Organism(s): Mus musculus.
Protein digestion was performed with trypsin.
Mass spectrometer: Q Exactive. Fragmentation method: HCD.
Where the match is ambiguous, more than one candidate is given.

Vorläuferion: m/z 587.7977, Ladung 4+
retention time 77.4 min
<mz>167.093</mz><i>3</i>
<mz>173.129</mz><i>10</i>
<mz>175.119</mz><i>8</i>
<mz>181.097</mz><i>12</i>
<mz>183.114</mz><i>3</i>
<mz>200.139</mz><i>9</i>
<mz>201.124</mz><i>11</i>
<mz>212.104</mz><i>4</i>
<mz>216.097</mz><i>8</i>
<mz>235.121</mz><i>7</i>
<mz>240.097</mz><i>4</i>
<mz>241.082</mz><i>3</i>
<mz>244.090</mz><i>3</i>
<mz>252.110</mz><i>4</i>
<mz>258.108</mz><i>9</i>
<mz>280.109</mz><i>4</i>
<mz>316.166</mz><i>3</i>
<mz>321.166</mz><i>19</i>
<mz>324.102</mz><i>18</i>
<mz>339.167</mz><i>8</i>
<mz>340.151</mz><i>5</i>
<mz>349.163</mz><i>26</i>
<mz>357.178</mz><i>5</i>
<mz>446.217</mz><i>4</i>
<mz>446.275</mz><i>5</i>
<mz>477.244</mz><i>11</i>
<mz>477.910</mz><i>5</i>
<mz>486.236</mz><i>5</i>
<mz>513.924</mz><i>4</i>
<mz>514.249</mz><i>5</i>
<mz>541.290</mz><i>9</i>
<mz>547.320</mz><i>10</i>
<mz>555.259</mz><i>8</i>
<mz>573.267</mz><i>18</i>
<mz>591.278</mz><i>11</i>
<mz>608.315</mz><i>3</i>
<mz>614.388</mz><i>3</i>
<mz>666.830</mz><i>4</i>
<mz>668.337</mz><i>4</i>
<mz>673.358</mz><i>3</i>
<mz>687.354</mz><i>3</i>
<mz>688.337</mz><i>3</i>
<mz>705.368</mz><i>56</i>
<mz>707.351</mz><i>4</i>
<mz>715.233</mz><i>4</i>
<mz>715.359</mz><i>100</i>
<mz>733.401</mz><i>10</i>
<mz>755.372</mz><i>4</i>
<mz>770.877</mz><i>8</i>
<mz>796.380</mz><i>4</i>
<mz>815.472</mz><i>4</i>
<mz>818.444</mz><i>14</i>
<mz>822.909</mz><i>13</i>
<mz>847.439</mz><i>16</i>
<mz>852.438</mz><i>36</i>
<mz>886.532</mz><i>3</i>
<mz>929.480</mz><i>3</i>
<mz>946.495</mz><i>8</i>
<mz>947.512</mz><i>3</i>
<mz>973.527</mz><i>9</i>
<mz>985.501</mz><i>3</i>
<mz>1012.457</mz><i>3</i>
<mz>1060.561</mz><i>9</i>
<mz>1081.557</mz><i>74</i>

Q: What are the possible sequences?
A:
1) QEVFSLSQPGGHPHNWTAISR | 0.99

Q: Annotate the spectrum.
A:
715.359 → y13^2+
1081.557 → y9
349.163 → internal PHN
573.267 → b5-H2O
847.439 → y7
822.909 → y15^2+
201.124 → internal SL
477.244 → y13^3+
591.278 → b5
733.401 → y6
173.129 → internal SL-CO
547.320 → y5
258.108 → b2
541.290 → y9^2+
175.119 → y1
770.877 → y14-NH3^2+
339.167 → b3-H2O
216.097 → internal SQ
235.121 → internal HP
340.151 → b3-NH3
357.178 → b3
446.275 → y4
486.236 → b4-H2O
212.104 → internal PGG
666.830 → y12^2+
446.217 → internal PGGHP
240.097 → b2-H2O
252.110 → internal HN
241.082 → b2-NH3
183.114 → internal SL-H2O